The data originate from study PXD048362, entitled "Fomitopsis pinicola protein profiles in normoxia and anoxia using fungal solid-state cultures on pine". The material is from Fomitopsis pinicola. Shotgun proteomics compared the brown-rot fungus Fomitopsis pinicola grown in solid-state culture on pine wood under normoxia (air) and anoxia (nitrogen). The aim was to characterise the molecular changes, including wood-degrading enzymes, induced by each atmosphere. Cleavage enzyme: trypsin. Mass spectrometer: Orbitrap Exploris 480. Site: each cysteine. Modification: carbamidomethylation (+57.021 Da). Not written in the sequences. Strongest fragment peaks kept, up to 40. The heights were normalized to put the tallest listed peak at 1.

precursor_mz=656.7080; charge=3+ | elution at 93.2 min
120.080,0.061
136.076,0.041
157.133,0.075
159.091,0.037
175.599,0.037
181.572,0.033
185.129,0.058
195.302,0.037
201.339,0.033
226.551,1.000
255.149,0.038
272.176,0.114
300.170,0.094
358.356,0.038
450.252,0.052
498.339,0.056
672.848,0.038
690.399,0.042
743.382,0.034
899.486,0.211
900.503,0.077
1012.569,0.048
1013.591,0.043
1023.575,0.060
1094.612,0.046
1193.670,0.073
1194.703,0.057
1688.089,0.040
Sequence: IASGLFSVVATMGHVPIIR (fairly confident)
Formula: C90H150N24O23S | Share of listed intensity explained: 18% | Precursor neutral mass: 1967.102 Da | Order taken from the database: I1-A2, S3-F6, S7-V8, T11-V15, P16-R19
Matched peaks: imm F 120.080, a2 157.133, b2 185.129, y4 498.339, y13^2+ 690.399, y9 1023.575, y10 1094.612, y11 1193.670